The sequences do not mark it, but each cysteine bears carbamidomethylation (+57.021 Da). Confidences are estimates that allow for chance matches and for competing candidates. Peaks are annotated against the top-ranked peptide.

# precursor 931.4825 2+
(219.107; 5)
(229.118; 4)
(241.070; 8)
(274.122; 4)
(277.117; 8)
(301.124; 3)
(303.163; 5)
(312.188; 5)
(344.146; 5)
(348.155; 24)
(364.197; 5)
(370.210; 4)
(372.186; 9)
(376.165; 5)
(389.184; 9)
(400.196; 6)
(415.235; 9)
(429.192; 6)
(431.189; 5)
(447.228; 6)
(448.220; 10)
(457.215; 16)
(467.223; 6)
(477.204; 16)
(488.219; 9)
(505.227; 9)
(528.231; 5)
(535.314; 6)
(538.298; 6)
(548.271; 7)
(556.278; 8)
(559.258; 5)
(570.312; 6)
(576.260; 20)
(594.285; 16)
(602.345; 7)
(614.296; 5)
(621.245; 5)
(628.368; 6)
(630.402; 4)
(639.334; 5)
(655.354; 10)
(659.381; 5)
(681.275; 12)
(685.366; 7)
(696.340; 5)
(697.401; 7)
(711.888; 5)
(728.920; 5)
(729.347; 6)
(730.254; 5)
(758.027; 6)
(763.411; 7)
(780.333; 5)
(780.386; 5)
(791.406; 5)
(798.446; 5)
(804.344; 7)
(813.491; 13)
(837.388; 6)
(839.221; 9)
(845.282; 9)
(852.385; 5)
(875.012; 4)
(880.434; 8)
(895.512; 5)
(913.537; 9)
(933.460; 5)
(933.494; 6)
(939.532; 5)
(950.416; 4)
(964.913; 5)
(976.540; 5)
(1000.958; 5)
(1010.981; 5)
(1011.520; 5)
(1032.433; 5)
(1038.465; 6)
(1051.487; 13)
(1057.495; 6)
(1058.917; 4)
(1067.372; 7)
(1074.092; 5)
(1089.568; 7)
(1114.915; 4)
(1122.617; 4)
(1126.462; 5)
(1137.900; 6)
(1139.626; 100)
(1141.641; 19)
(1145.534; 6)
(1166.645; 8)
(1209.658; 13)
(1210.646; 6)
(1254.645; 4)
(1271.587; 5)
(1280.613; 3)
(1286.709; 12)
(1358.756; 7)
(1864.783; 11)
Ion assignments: 229.118: b2, 312.188: internal TPI, 348.155: internal FEA, 505.227: b4, 548.271: a5, 570.312: y10^2, 576.260: b5, 602.345: y5, 895.512: y8-H2O, 913.537: y8, 1122.617: y10-NH3, 1139.626: y10, 1286.709: y11
Best hit: EVFEAFPETPINIDIK
Probability correct: 0.90
Modified residues: none
Precursor mass error: -0.3 ppm
Cleavages seen: 6 of 15
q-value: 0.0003
Protein match: Lysophospholipase D GDPD1 (Gdpd1, Q9CRY7)
Position in protein: 138-153
Protein's organism: Mus musculus
Measured neutral mass: 1860.950 Da
Order not fixed by the main ion series: E1-V2, F3-E4, P7-E8, T9-I11, N12-K16

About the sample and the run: This sample is of Mus musculus origin. Sample details: material: sperm from caudal epididymis; time: 8 weeks old; multiplexed genotypes: Tmem232 knockout and wild type. Cleavage enzyme: trypsin. Which instrument? timsTOF Pro. Multiply charged fragments may be listed at their singly charged m/z, since the data were charge-deconvoluted.